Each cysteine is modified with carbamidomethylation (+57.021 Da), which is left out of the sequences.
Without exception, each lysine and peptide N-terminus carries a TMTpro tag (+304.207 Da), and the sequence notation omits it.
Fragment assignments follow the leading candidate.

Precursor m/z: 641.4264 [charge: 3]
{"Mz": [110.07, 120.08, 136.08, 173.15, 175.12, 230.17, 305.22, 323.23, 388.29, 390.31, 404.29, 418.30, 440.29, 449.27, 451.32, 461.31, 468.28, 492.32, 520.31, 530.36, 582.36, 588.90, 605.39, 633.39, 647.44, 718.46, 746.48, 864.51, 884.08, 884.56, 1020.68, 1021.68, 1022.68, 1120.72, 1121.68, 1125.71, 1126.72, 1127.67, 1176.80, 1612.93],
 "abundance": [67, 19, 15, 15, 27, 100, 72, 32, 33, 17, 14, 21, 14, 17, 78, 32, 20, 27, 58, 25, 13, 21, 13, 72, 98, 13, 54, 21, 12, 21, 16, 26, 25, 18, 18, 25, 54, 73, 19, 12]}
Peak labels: 305.22 (tag ion); 449.27 (b2); 451.32 (y1); 492.32 (a3); 520.31 (b3); 588.90 (y5++); 605.39 (a4); 633.39 (b4); 647.44 (y3); 746.48 (b5); 1176.80 (y5)
Proposed peptide: SGAILPKPVK [secure, 99%]
Modified residues: only the fixed ones | Theoretical neutral mass: 1921.2546 Da | Mass error: +1.4 ppm | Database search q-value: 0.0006 | Source protein: Essential MCU regulator, mitochondrial (Smdt1, Q9DB10) | Organism: Mus musculus | Precursor neutral mass: 1921.257 Da

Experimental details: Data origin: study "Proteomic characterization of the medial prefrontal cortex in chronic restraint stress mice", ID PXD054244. Species: Mus musculus. Recorded for this sample: material: medial prefrontal cortex. enzyme=trypsin. Instrument = Orbitrap Fusion Lumos.